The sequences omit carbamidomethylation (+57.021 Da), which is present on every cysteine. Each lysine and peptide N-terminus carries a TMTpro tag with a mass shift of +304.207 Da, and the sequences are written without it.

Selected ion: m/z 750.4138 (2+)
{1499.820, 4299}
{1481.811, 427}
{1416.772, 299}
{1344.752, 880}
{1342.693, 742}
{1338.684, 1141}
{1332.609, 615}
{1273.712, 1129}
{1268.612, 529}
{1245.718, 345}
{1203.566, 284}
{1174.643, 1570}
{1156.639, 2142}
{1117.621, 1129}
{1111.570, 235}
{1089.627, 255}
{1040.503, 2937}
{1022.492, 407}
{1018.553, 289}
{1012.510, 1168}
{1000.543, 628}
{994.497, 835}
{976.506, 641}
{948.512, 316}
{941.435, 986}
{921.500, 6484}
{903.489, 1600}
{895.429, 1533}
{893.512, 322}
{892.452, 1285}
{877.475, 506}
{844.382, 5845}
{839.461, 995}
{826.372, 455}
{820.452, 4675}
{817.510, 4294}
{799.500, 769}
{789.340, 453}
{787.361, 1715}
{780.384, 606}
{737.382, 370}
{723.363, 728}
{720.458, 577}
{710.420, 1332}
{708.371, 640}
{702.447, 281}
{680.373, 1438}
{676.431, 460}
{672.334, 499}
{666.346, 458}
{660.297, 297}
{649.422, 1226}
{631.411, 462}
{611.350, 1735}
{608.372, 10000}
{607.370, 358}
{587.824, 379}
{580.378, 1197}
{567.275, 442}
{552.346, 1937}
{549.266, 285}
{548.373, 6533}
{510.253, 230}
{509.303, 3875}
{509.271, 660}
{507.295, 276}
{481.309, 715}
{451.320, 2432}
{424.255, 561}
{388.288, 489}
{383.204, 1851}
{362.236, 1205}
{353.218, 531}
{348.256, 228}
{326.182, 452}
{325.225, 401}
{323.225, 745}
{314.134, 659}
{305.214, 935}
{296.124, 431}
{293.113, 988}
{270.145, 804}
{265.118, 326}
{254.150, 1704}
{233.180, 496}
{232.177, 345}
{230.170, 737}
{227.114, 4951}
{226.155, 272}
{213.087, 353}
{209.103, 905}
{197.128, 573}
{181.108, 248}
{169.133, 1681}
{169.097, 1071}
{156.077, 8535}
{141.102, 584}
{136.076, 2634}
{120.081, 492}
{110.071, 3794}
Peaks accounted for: y1+ (156.077), y2+ (227.114), y3+ (326.182), y4+ (383.204), y7+ (680.373), y9+ (892.452), b1+ (362.236), b2+ (509.303), b3+ (608.372), b5+ (820.452), b6+ (921.500), b7+ (1018.553), b8+ (1117.621), b9+ (1174.643), b10+ (1273.712), b11+ (1344.752), y2-H2O+ (209.103), b6-H2O+ (903.489), b7-H2O+ (1000.543), b9-H2O+ (1156.639), a2+ (481.309), a3+ (580.378), a8+ (1089.627), a10+ (1245.718), precursor+ (1499.820), internal VP-CO (169.133), internal VP (197.128), internal PD (213.087), internal PVG (254.150), internal PDT-H2O (296.124), internal PDT (314.134), internal PVGV (353.218), internal PVGVA (424.255), internal PDTPV (510.253), internal PDTPVG (567.275), immonium H (110.071), immonium F (120.081), tag ion (305.214)
Peptide call: GFVPDTPVGVAH (prob. 99%)
Molecular formula: C63[13C]7H107N15[15N]2O19
Calculated mass: 1498.8105 Da
Intensity explained: 55%
Protein's organism: Rattus norvegicus
Observed mass: 1498.813 Da
Specificity: one end was not made by the enzyme

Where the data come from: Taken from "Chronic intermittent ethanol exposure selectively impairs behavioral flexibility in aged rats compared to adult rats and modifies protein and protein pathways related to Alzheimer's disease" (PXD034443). The sample comes from Rattus norvegicus. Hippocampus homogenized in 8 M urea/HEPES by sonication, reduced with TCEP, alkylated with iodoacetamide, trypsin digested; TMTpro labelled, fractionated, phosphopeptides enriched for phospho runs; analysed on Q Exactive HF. The sample: material: hippocampus; time: aged (70 weeks old at start); tmt mix: ethanol gavage and water gavage rats; fraction: 24. The proteins were cleaved with trypsin. Spectra from Q Exactive HF.